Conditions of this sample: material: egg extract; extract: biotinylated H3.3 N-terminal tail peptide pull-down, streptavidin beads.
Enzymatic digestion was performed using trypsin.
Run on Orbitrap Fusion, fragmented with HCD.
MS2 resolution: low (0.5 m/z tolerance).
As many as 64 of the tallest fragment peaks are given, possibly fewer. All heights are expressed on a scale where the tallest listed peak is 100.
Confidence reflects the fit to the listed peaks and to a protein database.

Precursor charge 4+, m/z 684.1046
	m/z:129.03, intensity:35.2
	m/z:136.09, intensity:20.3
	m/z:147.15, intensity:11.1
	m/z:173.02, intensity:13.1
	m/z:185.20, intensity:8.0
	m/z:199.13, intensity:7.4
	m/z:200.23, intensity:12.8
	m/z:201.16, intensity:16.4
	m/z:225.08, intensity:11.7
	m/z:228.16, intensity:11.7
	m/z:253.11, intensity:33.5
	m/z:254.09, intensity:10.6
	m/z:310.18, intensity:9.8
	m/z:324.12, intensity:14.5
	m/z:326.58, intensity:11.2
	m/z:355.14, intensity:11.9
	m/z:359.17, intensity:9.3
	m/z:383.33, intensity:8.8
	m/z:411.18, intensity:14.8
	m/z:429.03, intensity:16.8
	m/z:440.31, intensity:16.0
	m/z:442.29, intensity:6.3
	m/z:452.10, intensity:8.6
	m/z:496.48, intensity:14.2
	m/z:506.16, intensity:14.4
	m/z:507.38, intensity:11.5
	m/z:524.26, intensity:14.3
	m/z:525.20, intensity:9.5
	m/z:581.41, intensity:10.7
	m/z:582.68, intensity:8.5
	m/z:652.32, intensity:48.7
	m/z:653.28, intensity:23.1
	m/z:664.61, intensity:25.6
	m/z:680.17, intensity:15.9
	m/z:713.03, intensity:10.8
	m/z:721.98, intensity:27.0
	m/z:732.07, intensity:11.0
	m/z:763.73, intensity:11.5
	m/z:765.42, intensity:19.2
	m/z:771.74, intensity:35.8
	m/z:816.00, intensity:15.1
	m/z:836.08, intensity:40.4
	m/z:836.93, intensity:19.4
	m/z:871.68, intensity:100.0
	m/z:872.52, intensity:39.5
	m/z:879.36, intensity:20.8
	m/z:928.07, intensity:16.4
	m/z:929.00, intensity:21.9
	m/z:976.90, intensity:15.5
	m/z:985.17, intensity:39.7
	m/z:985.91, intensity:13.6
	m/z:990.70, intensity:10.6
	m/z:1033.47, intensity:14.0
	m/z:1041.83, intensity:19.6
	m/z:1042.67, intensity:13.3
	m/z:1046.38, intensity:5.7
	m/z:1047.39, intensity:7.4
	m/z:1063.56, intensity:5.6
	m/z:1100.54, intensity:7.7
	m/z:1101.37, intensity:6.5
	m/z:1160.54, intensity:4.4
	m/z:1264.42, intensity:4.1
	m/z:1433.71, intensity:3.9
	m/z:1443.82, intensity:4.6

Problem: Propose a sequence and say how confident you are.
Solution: DHASIQINIAEVDKVTGRFNSQYK (99%)

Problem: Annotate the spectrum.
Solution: {"147.15": "y1 +K", "310.18": "y2 +Y", "1100.54": "y9", "664.61": "y11^2 +KV", "721.98": "y12^2 +D", "771.74": "y13^2 +V", "836.08": "y14^2 +E", "871.68": "y15^2 +A", "581.41": "y15^3", "928.07": "y16^2 +I", "985.17": "y17^2 +N", "1041.83": "y18^2 +I", "253.11": "b2 +DH", "324.12": "b3 +A", "411.18": "b4 +S", "524.26": "b5 +I", "652.32": "b6 +Q", "326.58": "b6^2", "765.42": "b7 +I", "383.33": "b7^2", "879.36": "b8 +N", "440.31": "b8^2", "1063.56": "b10 +IA", "129.03": "y1-18", "713.03": "y12-18^2", "506.16": "b5-18", "225.08": "a2", "136.09": "imm. Y", "653.28": "b6 13C", "1101.37": "y9 13C"}

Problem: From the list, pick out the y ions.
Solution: y1, y2, y9, y11, y12, y13, y14, y15, y16, y17 and y18.

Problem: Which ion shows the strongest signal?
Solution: What appears at m/z 871.68 is y15^2, namely the last 15 residues (AEVDKVTGRFNSQYK), charge 2+.